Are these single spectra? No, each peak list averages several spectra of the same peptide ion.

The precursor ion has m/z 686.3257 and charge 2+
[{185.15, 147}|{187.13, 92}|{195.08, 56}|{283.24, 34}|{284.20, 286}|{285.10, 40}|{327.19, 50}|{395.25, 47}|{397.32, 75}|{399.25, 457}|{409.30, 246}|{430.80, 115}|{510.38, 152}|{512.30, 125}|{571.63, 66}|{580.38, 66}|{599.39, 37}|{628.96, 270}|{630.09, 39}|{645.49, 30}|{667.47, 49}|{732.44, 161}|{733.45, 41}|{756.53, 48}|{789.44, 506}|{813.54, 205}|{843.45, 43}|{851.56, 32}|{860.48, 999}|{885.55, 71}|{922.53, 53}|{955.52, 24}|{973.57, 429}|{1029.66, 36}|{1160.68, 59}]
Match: DPWIAGHADFSR 99%
Modified residues: none | Cleavages seen: 8 of 11
Fragment matches:
[{185.15, 147} "a2"|{187.13, 92} "unassigned"|{195.08, 56} "b2-H2O"|{283.24, 34} "unassigned"|{284.20, 286} "unassigned"|{285.10, 40} "unassigned"|{327.19, 50} "unassigned"|{395.25, 47} "y7^2"|{397.32, 75} "unassigned"|{399.25, 457} "b3"|{409.30, 246} "y3"|{430.80, 115} "y8^2"|{510.38, 152} "unassigned"|{512.30, 125} "b4"|{571.63, 66} "unassigned"|{580.38, 66} "y10^2"|{599.39, 37} "b11^2"|{628.96, 270} "y11^2"|{630.09, 39} "unassigned"|{645.49, 30} "unassigned"|{667.47, 49} "unassigned"|{732.44, 161} "y6"|{733.45, 41} "y6 iso1"|{756.53, 48} "unassigned"|{789.44, 506} "y7"|{813.54, 205} "unassigned"|{843.45, 43} "y8-NH3"|{851.56, 32} "unassigned"|{860.48, 999} "y8"|{885.55, 71} "unassigned"|{922.53, 53} "unassigned"|{955.52, 24} "y9-H2O"|{973.57, 429} "y9"|{1029.66, 36} "unassigned"|{1160.68, 59} "unassigned"]

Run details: Derived from Zea mays. The peptide ions were fragmented by HCD. Fragment masses are of low resolution, good to about 0.5 m/z.